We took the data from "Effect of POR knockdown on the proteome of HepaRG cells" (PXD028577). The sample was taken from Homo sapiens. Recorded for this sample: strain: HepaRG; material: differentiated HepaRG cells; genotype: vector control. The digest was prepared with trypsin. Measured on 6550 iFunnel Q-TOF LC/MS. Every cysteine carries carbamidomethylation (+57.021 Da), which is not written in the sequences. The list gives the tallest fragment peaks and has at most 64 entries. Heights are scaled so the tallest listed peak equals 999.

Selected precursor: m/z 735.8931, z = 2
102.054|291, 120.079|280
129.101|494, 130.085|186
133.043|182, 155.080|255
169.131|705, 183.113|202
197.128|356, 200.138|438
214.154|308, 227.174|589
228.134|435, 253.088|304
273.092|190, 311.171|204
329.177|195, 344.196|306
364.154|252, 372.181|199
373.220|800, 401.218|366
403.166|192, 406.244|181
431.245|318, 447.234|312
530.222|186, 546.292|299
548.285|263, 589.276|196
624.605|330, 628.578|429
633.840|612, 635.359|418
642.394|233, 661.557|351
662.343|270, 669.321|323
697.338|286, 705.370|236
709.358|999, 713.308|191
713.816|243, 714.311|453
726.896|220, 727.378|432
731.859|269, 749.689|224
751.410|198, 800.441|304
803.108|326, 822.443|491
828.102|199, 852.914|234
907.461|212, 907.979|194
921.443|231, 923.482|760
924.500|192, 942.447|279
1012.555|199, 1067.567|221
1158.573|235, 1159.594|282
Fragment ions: 447.234: y4, 546.292: y5, 709.358: y6, 822.443: y7, 923.482: y8, 633.840: y11 2+, 662.343: y12 2+, 401.218: b4, 548.285: b5, 907.461: b8-H2O, 373.220: a4, 726.896: p-H2O 2+, 727.378: p-NH3 2+, 344.196: PVF internal, 120.079: F immonium
Proposed sequence: FGPVFTLYVGSQR
Conf.: 99%
Modified residues: none | Calculated mass: 1469.7667 Da | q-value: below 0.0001 | Measured neutral mass: 1469.772 Da